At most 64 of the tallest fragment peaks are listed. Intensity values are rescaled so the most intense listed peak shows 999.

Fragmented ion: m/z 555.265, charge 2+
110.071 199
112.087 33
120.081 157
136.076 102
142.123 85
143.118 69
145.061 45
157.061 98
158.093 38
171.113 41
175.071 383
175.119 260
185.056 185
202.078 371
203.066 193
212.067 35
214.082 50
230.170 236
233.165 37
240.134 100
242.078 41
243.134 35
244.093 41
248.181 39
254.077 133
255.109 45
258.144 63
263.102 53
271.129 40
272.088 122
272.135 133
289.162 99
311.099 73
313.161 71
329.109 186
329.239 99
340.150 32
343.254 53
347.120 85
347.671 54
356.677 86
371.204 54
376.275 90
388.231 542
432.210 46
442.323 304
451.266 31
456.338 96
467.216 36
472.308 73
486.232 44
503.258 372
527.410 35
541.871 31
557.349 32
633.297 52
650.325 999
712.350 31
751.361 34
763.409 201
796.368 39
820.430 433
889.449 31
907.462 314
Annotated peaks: [(175.119, "y1"), (289.162, "y2"), (388.231, "y3"), (503.258, "y4"), (650.325, "y5"), (763.409, "y6"), (820.430, "y7"), (907.462, "y8"), (203.066, "b2"), (347.120, "b4"), (158.093, "y1-NH3"), (272.135, "y2-NH3"), (371.204, "y3-NH3"), (486.232, "y4-NH3"), (633.297, "y5-NH3"), (889.449, "y8-H2O"), (185.056, "b2-H2O"), (272.088, "b3-H2O"), (329.109, "b4-H2O"), (175.071, "a2"), (143.118, "internal-GL-CO"), (145.061, "internal-SG"), (171.113, "internal-GL"), (240.134, "internal-SGL-H2O"), (258.144, "internal-SGL"), (263.102, "internal-FD"), (112.087, "immonium R-NH3"), (120.081, "immonium F")]
Leading candidate: DSSGLFDVNR (prob. 99%)
PTMs: none
Calculated monoisotopic mass: 1108.5149 Da
Bond coverage: 8 of 9
Order not shown by the fragments: D1-S2

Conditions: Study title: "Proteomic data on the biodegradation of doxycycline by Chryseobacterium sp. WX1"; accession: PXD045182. In terms of species, the sample is from Chryseobacterium sp. P567. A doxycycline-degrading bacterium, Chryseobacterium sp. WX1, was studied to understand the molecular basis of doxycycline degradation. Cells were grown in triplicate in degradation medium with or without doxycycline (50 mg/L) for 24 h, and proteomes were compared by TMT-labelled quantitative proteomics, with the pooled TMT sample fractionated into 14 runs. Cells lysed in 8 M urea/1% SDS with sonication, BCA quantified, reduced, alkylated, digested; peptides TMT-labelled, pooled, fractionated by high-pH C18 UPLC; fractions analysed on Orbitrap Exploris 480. Experimental condition: strain: WX1; material: cells; time: 24 h; medium: doxycycline degradation medium. Proteolytic enzyme: trypsin. Mass spectrometer: Orbitrap Exploris 480. Fragmentation method: HCD.